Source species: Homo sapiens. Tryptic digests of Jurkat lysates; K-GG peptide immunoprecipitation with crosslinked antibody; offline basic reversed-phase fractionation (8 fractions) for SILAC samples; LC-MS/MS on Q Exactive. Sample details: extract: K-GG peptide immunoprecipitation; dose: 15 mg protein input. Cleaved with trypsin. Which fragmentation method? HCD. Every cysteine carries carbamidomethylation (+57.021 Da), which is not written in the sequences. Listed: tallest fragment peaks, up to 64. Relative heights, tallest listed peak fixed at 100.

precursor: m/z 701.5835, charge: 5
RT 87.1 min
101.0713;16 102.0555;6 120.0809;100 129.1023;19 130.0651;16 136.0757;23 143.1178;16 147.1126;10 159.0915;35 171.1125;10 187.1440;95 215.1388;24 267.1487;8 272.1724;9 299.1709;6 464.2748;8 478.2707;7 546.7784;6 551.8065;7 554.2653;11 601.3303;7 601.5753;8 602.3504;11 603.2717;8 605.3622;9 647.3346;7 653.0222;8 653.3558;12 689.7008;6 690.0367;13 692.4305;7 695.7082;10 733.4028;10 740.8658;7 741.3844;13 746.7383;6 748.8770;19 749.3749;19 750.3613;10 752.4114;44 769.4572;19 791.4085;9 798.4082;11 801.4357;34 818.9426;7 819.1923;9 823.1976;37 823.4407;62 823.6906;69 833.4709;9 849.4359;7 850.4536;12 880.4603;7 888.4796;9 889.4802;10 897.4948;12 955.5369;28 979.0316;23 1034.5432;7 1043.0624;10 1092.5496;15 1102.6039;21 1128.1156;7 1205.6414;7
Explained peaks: 147.1126 y1; 833.4709 y14++; 897.4948 y15++; 979.0316 y16++; 653.0222 y16+++; 1043.0624 y17++; 695.7082 y17+++; 733.4028 y18+++; 1128.1156 y19++; 752.4114 y19+++; 801.4357 y20+++; 850.4536 y21+++; 215.1388 b2; 769.4572 b7; 955.5369 b8; 478.2707 b8++; 1102.6039 b9; 551.8065 b9++; 129.1023 y1-H2O; 1034.5432 y17-NH3++; 653.3558 b6-NH3; 187.1440 a2; 143.1178 int. IG-CO; 171.1125 int. IG; 299.1709 int. GLQ; 101.0713 imm Q; 102.0555 imm E; 120.0809 imm F; 136.0757 imm Y; 159.0915 imm W
Best match: TIGLREVWFFGLQYQDTKGFSTWLKLNKK (0.90)
Mods: none; Molecular formula: C167H251N41O42; Mass error: +1.3 ppm; Matched intensity: 58%; Protein's organism: Homo sapiens